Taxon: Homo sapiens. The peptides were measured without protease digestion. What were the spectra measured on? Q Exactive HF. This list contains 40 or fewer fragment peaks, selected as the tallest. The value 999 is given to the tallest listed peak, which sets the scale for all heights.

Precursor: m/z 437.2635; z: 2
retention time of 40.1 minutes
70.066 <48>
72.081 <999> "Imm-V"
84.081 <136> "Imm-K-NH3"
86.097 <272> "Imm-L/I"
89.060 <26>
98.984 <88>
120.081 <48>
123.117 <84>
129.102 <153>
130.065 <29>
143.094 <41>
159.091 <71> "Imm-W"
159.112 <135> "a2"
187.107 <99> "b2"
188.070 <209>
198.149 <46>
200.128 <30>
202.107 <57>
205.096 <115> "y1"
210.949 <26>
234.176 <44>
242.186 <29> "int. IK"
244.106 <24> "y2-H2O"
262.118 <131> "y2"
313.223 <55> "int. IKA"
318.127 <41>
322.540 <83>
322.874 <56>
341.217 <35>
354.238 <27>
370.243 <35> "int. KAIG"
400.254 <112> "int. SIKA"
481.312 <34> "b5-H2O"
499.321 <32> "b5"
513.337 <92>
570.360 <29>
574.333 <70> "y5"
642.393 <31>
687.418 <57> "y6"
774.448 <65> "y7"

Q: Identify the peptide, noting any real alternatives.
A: VSIKAIGW
Assignment confidence: 99%

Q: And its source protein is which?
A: Solute carrier family 15 member 4 (SLC15A4, Q8N697), residues 510 to 517.

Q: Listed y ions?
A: y1, y2, y5, y6 and y7.

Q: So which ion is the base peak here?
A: The peak at m/z 72.081 comes from Imm-V, that is, the immonium ion of valine.